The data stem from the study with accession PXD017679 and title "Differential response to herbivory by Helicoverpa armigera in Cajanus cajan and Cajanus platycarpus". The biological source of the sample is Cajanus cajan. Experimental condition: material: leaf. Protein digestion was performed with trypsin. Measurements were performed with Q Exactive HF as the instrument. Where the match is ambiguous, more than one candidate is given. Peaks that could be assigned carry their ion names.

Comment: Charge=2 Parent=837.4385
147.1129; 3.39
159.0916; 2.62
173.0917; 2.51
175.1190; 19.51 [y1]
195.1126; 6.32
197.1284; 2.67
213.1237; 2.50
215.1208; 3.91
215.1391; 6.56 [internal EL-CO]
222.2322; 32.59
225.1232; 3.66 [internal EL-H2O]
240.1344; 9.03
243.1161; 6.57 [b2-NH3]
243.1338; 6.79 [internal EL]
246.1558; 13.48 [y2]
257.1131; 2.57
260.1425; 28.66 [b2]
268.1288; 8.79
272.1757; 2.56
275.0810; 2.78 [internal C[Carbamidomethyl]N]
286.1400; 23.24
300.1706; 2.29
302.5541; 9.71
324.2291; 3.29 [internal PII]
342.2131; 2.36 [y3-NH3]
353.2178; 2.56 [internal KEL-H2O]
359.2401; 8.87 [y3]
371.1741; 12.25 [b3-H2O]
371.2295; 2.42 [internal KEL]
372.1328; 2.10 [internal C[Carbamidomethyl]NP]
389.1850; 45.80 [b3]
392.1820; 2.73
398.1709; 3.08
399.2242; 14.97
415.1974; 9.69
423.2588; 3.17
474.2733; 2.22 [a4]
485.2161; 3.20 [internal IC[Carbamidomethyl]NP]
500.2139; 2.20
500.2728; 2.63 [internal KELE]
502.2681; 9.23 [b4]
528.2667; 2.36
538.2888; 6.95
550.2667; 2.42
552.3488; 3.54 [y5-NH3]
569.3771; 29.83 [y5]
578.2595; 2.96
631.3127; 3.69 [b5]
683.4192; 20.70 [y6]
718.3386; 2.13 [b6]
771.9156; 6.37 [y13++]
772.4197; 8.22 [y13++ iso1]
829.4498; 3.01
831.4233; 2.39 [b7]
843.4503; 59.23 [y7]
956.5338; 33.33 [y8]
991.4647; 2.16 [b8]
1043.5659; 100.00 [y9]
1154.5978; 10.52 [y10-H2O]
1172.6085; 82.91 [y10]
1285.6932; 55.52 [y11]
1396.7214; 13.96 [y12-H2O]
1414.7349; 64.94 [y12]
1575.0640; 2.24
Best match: MKELESIC[Carbamidomethyl]NPIIAR
Match probability: 99%
Elemental formula: C71H124N20O22S2
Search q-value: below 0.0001
Protein's organism: Cajanus cajan
Neutral mass: 1672.862 Da